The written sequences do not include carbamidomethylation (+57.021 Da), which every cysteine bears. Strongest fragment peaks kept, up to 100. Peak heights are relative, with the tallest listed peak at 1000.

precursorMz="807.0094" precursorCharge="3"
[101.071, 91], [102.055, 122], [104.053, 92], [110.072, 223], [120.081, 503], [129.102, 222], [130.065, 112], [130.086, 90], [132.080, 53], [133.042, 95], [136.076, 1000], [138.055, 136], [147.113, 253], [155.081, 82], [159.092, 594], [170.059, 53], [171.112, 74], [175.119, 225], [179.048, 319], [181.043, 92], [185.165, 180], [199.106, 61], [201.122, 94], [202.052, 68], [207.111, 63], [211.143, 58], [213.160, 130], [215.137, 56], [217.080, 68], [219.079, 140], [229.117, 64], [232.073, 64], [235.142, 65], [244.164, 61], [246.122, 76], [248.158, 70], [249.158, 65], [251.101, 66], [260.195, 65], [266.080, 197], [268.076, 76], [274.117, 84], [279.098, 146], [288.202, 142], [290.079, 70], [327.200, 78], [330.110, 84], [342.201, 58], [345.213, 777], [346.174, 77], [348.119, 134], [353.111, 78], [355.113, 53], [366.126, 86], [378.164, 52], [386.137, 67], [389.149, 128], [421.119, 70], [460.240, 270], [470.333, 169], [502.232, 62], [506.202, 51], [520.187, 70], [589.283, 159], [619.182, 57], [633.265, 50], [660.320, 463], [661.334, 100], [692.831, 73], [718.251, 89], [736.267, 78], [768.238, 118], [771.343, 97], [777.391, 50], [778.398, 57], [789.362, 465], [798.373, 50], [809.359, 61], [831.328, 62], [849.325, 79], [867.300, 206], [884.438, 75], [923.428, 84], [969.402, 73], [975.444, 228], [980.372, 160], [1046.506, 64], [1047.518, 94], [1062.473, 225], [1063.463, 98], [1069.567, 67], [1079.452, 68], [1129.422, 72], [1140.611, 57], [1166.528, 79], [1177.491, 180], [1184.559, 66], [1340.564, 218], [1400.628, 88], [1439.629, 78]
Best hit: MSEMCEVLVYDSWEAEDPTK
Reliability: 99%
Mods: only the fixed ones; Calculated mass: 2418.0066 Da; Precursor mass error: -0.1 ppm; Share of listed intensity explained: 61%; Backbone bonds with an ion: 16 of 19; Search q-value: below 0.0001; Source protein: NADH dehydrogenase [ubiquinone] 1 alpha subcomplex subunit 10, mitochondrial (Ndufa10, Q99LC3); Protein positions: 249-268; Measured neutral mass: 2418.006 Da; Order not shown by the fragments: M1-S2, M4-E6
Fragment matches: 102.06: immonium E; 104.05: immonium M; 129.10: y1-H2O; 130.09: y1-NH3; 133.04: immonium C(cam); 136.08: immonium Y; 147.11: y1; 159.09: immonium W; 171.11: int(PT-CO); 185.17: int(VL-CO); 199.11: int(PT); 201.12: int(EV-CO); 213.16: int(VL); 217.08: int(SE); 219.08: b2; 229.12: int(EV); 246.12: int(SW-CO); 248.16: y2; 251.10: int(YD-CO); 274.12: int(SW); 279.10: int(YD); 290.08: int(CE); 327.20: y3-H2O; 330.11: b3-H2O; 342.20: int(EVL); 345.21: y3; 348.12: b3; 366.13: int(YDS); 378.16: int(VYD); 389.15: int(CEV); 421.12: int(EMC); 460.24: y4; 502.23: int(CEVL); 520.19: int(MCEV); 589.28: y5; 660.32: y6; 768.24: b6; 771.34: y7-H2O; 789.36: y7; 867.30: b7; 975.44: y8; 1062.47: y9; 1079.45: b9; 1177.49: y10; 1340.56: y11; 1439.63: y12

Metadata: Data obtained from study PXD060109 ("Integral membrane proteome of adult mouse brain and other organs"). Sample origin: Mus musculus. Recorded for this sample: genotype: wild type; material: kidney; extract: integral membrane fraction (carbonate-extracted); time: adult. The sample was digested using trypsin.